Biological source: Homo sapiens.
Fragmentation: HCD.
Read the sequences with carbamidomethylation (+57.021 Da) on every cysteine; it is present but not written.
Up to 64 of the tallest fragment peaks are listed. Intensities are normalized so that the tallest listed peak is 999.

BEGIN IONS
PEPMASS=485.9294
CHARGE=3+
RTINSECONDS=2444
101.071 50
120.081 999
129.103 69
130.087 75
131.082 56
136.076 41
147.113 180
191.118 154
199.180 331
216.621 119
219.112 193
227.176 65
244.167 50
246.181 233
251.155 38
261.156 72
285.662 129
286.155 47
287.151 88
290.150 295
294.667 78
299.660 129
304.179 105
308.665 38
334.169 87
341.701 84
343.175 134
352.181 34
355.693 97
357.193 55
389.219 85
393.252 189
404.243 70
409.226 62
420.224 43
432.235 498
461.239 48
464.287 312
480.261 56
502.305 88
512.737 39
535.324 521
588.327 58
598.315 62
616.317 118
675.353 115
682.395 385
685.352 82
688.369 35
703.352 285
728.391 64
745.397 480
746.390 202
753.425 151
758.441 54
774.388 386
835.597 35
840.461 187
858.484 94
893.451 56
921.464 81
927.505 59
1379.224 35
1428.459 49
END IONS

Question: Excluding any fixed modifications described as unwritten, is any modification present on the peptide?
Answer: None.

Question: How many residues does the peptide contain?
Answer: It contains 13 residues.

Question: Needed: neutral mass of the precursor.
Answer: The expression (m/z − 1.00728) × 3 evaluates to 1454.766 Da.

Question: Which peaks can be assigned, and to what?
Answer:
y1 147.11
y2 246.18
y3 393.25
y4 464.29
y5 535.32
y6 682.40
y6++ 341.70
y7 753.43
y8 840.46
y9 927.51
b2 304.18
b3 432.24
b3++ 216.62
b5 616.32
b5++ 308.67
b6 703.35
b6++ 352.18
b7 774.39
b8 921.46
b8++ 461.24
y1-H2O 129.10
y1-NH3 130.09
b2-NH3 287.15
b5-H2O 598.32
b5-H2O++ 299.66
b6-H2O 685.35
b6-H2O++ 343.18
a3 404.24
a5 588.33
a6 675.35
a7 746.39
precursor-NH3+++ 480.26
precursor++ 728.39
internal AF-CO 191.12
internal AF 219.11
internal AFA 290.15
internal AAFV 389.22
immonium Q 101.07
immonium F 120.08

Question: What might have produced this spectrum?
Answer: FRQPSSAFAAFVK (prob. 99%)

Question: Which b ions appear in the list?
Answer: b2, b3, b5, b6, b7 and b8.

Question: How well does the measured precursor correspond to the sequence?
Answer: Referenced to the computed m/z of 485.9296, the error is -0.5 ppm.